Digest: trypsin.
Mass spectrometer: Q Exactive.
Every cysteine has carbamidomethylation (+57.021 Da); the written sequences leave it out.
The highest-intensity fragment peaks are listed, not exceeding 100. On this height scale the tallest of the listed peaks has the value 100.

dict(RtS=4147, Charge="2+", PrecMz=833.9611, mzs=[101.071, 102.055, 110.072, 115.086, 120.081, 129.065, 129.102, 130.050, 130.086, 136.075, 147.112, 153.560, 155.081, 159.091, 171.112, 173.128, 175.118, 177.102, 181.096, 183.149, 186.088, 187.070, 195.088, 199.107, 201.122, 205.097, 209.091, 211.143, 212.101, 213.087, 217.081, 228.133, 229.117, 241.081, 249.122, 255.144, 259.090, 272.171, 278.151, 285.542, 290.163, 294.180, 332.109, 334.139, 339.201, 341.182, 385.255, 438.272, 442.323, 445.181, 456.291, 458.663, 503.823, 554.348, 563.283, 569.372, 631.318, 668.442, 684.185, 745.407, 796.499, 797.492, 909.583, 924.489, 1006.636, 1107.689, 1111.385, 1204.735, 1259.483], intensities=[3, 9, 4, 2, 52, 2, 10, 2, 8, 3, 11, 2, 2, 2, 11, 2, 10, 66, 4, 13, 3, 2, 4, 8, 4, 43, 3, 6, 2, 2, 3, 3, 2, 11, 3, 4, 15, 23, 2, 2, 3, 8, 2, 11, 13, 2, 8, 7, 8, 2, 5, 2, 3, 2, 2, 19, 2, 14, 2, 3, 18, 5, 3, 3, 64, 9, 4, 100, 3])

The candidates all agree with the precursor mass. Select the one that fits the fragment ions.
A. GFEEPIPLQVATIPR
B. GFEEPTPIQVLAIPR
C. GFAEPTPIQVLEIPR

B.

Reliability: secure, 99%
Fragment ions:
- 101.071: Q immonium
- 102.055: E immonium
- 120.081: F immonium
- 171.112: internal PT-CO
- 175.118: y1
- 177.102: a2
- 181.096: internal PT-H2O
- 183.149: internal PI-CO
- 199.107: internal PT
- 205.097: b2
- 211.143: internal PI
- 228.133: internal QV
- 241.081: internal EE-H2O
- 255.144: y2-NH3
- 259.090: internal EE
- 272.171: y2
- 334.139: b3
- 339.201: internal PIQ
- 385.255: y3
- 438.272: internal PIQV
- 456.291: y4
- 503.823: y9++
- 554.348: y10++
- 569.372: y5
- 668.442: y6
- 796.499: y7
- 909.583: y8
- 1006.636: y9
- 1107.689: y10
- 1204.735: y11